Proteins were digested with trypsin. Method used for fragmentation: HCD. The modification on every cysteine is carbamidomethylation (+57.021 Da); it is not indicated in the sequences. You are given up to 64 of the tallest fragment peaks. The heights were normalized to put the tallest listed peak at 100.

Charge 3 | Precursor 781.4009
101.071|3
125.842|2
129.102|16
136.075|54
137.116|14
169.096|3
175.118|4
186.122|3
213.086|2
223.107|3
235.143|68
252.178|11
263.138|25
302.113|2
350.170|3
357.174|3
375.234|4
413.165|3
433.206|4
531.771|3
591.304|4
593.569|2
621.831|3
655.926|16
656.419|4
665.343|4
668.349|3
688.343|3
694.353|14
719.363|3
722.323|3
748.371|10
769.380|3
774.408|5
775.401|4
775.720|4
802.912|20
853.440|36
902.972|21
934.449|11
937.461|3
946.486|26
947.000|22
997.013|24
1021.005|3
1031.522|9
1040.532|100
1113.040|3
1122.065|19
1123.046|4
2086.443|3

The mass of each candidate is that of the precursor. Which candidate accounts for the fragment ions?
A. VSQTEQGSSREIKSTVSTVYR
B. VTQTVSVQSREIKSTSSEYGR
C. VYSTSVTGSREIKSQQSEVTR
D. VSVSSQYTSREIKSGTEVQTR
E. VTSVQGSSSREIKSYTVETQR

VYSTSVTGSREIKSQQSEVTR, choice C. Looking at matched b and y ions, we get 3 for A, 2 for B, 16 for C, 2 for D and 2 for E.

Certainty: 99%
Peak labels: 101.071 [Q immonium] | 136.075 [Y immonium] | 175.118 [y1] | 235.143 [a2] | 263.138 [b2] | 350.170 [b3] | 375.234 [y3] | 433.206 [b4-H2O] | 531.771 [y9++] | 591.304 [y5] | 719.363 [y6] | 748.371 [y20+++] | 774.408 [y13++] | 775.401 [p-H2O+++] | 775.720 [p-NH3+++] | 802.912 [y14++] | 853.440 [y15++] | 902.972 [y16++] | 934.449 [y8] | 946.486 [y17++] | 997.013 [y18++] | 1031.522 [y19-H2O++] | 1040.532 [y19++] | 1113.040 [y20-H2O++] | 1122.065 [y20++]